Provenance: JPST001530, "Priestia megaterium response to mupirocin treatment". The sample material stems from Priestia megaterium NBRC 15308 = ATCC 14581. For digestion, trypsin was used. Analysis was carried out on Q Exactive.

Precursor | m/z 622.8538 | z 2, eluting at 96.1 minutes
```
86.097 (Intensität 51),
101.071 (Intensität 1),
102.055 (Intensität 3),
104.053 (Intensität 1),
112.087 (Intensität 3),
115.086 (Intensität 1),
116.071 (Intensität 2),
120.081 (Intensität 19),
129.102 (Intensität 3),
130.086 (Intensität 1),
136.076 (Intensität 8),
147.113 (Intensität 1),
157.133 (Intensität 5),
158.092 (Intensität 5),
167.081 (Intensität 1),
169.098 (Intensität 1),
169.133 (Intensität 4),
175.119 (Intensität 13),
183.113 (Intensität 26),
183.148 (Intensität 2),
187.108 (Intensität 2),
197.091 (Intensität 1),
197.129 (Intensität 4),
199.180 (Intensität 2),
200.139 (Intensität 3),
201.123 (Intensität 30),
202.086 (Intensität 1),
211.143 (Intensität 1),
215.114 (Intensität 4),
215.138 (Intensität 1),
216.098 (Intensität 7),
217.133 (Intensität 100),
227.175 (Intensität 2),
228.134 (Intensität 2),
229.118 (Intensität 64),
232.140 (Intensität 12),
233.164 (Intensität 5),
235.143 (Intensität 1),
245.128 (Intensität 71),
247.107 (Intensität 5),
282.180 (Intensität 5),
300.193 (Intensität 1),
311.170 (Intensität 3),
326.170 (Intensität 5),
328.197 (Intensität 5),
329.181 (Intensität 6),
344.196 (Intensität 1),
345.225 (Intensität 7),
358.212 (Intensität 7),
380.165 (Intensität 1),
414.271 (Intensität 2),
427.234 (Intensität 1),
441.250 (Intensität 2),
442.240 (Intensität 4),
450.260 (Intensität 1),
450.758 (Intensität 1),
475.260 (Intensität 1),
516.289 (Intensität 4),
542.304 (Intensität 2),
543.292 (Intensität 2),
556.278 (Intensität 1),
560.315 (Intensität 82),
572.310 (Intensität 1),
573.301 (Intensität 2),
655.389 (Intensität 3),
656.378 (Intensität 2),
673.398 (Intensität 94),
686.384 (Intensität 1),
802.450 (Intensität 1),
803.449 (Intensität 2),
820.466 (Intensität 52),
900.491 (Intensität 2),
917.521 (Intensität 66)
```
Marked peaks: imm. L/I 86.097, imm. R-17 112.087, imm. F 120.081, y1-17 158.092, int VP-28 169.133, y1 175.119, int VP 197.129, int NI-28 200.139, a2 201.123, y2-17 215.114, int IT 215.138, int TN 216.098, int PF-28 217.133, int NI 228.134, b2 229.118, y2 232.140, int PF 245.128, a3 300.193, int ITN-18 311.170, y3-17 328.197, int ITN 329.181, int VPF 344.196, y3 345.225, int PFI 358.212, y4-17 442.240, y8-18^2+ 450.260, y8-18^2+ isotope 450.758, y5-18 542.304, y5-17 543.292, y5 560.315, b5 572.310, int PFITN 573.301, y6-18 655.389, y6-17 656.378, y6 673.398, int PFITNI 686.384, y7-18 802.450, y7 820.466, y8 917.521
Proposed sequence: LDVPFITNIGR (prob. 99%)
Modified residues: none
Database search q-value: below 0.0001
Protein: Precorrin-8X methylmutase family protein (BG04_5072, A0A0B6AFR6)
Organism: Priestia megaterium